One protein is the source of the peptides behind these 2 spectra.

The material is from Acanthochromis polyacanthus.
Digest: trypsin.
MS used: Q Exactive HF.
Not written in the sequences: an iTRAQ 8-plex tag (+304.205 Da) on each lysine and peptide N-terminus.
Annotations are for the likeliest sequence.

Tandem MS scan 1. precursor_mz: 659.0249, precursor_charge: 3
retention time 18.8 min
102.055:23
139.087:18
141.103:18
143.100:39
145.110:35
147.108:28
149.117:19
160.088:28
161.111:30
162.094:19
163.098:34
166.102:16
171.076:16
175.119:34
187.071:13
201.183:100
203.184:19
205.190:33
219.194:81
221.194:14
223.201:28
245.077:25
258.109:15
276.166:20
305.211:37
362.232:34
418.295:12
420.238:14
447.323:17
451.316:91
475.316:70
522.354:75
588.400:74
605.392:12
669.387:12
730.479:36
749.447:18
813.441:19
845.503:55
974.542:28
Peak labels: 451.316 (y1 +K), 522.354 (y2 +A), 669.387 (y3 +M(+15.99)), 813.441 (y5 +GS), 362.232 (b1 +G), 475.316 (b2 +I), 588.400 (b3 +L), 730.479 (b5 +AA), 845.503 (b6 +D), 974.542 (b7 +E), 605.392 (y3-CH4SO), 749.447 (y5-CH4SO), 447.323 (a2), 258.109 (AAD internal), 102.055 (imm E), 305.211 (tag ion)
Sequence: GILAADESTGSM(+15.99)AK [99%]

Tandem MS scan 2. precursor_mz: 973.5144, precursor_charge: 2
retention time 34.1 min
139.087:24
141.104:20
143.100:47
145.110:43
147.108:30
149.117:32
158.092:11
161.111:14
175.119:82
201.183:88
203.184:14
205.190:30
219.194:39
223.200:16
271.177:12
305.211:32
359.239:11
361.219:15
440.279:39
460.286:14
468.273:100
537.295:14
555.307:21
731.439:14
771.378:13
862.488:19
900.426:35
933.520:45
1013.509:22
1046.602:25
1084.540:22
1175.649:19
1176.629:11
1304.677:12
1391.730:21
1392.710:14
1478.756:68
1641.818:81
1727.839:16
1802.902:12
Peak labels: 175.119 (y1 +R), 359.239 (y3 +AL), 460.286 (y4 +T), 731.439 (y7 +ATV), 862.488 (y8 +M), 933.520 (y9 +A), 1046.602 (y10 +I), 1175.649 (y11 +E), 1304.677 (y12 +E), 1391.730 (y13 +S), 1478.756 (y14 +S), 468.273 (b1 +Y), 555.307 (b2 +S), 771.378 (b4 +SE), 900.426 (b5 +E), 1013.509 (b6 +I), 1084.540 (b7 +A), 158.092 (y1-NH3), 271.177 (y2-NH3), 537.295 (b2-H2O), 440.279 (a1), 305.211 (tag ion)
Sequence: YSSEEIAMATVTALR [99%]

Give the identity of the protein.
Fructose-bisphosphate aldolase (A0A3Q1ERN4).

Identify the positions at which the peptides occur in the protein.
GILAADESTGSMAK (29-42), YSSEEIAMATVTALR (244-258).

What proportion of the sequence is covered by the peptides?
8% of the protein: 29 of 363 residues.